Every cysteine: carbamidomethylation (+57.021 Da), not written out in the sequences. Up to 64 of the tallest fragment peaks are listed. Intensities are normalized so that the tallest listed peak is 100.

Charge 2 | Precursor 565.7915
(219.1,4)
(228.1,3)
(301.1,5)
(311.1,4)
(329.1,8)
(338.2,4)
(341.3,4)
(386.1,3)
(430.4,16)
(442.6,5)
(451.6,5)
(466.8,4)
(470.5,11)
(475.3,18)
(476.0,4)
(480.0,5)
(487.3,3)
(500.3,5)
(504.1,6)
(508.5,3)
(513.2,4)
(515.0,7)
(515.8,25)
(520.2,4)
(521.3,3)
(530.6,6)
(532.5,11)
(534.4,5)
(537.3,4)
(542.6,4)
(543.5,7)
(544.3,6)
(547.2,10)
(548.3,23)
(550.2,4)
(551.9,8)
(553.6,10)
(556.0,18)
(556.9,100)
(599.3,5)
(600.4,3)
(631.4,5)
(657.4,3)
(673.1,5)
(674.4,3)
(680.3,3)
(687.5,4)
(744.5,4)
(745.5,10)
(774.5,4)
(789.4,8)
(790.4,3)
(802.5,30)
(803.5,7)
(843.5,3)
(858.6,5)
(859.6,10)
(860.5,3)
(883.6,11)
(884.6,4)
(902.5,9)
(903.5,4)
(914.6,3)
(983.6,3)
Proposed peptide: (fo)-YHGNVMLLR
Reliability: highly likely, 85%
Chemical formula: C50H79N15O13S
Monoisotopic mass: 1129.5702 Da
Explained intensity: 39%
Backbone bonds with an ion: 6 of 8
Source protein: Fatty acid synthase (FASN, P49327)
Location: 2439-2447
Measured neutral mass: 1129.568 Da
Residues whose order the peaks leave open: M6-L7, L8-R9
Explained peaks: p-H2O++ 556.9, y7 802.5, y8++ 470.5, y4 532.5, y6 745.5, b2 329.1, y7 M+1 803.5, b5 599.3, y5 631.4, b4 500.3, a2 301.1, b2-H2O 311.1, b3 386.1, b7 843.5

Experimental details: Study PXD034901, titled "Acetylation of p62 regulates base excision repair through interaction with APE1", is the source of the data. Taxon: Homo sapiens. The sample: material: cells; genotype: Flag-p62 K264Q (acetylation-mimic) expression; treatment: pull-down bait Flag-p62-K264Q; extract: Flag-M2 affinity purification. Proteins were digested with trypsin. MS/MS on LTQ Orbitrap Elite, fragmentation by CID. Fragment m/z values are accurate only to about 0.5.